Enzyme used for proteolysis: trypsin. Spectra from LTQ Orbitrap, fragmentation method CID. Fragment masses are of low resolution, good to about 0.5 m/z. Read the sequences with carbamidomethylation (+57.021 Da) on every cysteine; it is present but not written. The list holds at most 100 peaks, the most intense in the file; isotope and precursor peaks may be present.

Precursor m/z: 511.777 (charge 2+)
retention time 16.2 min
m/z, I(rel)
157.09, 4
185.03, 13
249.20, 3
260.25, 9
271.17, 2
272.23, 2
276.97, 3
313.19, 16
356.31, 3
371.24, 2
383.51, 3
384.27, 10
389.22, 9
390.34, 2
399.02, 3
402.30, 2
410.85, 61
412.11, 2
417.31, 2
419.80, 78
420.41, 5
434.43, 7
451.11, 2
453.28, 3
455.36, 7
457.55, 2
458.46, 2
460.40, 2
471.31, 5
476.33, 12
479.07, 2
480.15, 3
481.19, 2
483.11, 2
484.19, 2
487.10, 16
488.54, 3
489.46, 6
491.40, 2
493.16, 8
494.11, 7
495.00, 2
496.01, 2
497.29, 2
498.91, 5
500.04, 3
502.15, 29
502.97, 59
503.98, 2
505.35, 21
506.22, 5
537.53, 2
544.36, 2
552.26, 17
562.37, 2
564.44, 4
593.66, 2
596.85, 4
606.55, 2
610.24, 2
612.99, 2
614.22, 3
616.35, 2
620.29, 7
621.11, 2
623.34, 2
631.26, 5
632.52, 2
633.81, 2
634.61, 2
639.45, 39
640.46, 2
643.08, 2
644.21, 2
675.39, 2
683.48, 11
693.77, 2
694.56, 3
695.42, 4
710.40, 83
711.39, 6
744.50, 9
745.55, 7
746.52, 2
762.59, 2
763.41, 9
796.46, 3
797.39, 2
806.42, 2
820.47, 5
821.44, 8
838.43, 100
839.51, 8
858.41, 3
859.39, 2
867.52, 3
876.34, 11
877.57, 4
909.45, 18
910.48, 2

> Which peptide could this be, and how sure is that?
1. IAQASYELK: almost certain

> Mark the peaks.
838.43 -> y7, 710.40 -> y6, 419.80 -> y7(2+), 410.85 -> y7-H2O(2+), 502.97 -> precursor-H2O(2+), 639.45 -> y5, 909.45 -> y8, 552.26 -> y4, 313.19 -> b3, 185.03 -> b2, 876.34 -> b8, 384.27 -> b4, 763.41 -> b7, 389.22 -> y3, 260.25 -> y2, 839.51 -> y7 iso1, 821.44 -> y7-NH3, 711.39 -> y6 iso1, 471.31 -> b5, 820.47 -> y7-H2O, 157.09 -> a2, 453.28 -> b5-H2O, 858.41 -> b8-H2O, 390.34 -> y3 iso1, 640.46 -> y5 iso1, 910.48 -> y8 iso1, 616.35 -> b6-H2O

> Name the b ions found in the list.
b2, b3, b4, b5, b7 and b8.

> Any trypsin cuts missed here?
Count: 0.

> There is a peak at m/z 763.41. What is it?
Assignment for m/z 763.41: b7, i.e. the first 7 residues (IAQASYE), charge 1+.

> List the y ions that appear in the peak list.
y2, y3, y4, y5, y6, y7 and y8.